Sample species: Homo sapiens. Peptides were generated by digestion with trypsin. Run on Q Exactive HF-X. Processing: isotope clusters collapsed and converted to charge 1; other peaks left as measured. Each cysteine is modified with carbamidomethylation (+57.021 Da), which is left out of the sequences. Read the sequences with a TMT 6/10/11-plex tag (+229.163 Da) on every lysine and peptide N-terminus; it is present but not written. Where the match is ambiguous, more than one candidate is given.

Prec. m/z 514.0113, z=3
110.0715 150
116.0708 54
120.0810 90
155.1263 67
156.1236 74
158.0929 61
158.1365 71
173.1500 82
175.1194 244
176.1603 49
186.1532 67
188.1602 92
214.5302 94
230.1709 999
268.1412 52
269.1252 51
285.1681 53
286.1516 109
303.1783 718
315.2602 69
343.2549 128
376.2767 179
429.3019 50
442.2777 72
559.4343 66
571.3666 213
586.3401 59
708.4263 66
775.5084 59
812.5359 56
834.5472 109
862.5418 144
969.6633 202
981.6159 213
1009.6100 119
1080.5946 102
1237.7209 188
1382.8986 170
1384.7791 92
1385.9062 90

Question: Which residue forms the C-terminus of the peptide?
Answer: Lysine, symbol K.

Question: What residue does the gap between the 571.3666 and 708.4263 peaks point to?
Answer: They sit 137.0597 apart, and that matches histidine (H) (residue mass 137.0589).

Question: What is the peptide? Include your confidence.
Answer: LIDHVKK [probable, 95%]

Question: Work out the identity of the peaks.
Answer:
110.0715	immonium H
230.1709	whole tag
315.2602	a1
343.2549	b1
376.2767	y1
571.3666	b3
708.4263	b4
969.6633	y4

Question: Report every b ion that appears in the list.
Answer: b1, b3 and b4.

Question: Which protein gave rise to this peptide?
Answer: ATP-dependent RNA helicase DDX42 (DDX42, Q86XP3), residues 387 to 393.